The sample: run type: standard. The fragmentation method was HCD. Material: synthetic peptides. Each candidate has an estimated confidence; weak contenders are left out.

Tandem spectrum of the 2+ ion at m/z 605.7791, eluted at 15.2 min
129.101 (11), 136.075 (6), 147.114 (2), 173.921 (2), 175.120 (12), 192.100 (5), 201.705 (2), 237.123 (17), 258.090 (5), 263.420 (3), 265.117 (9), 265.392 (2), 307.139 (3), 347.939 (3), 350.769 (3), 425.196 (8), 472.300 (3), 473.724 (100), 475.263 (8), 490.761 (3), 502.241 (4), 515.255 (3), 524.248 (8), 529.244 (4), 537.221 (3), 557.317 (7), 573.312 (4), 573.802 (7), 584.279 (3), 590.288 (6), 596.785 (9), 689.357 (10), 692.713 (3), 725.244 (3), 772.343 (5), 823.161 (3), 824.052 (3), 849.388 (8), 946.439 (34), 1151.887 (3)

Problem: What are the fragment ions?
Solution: 175.120 -> y(1), 475.263 -> y(4), 590.288 -> y(5), 689.357 -> y(6), 849.388 -> y(7), 425.196 -> y(7)^2, 946.439 -> y(8), 473.724 -> y(8)^2, 524.248 -> y(9)^2, 265.117 -> b(2), 237.123 -> a(2), 258.090 -> internal PC[Carbamidomethyl], 136.075 -> imm Y

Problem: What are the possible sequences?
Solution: YTPC[Carbamidomethyl]VDKGDR - 99%

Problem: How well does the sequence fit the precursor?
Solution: Calc. m/z 605.7797, error -1.0 ppm.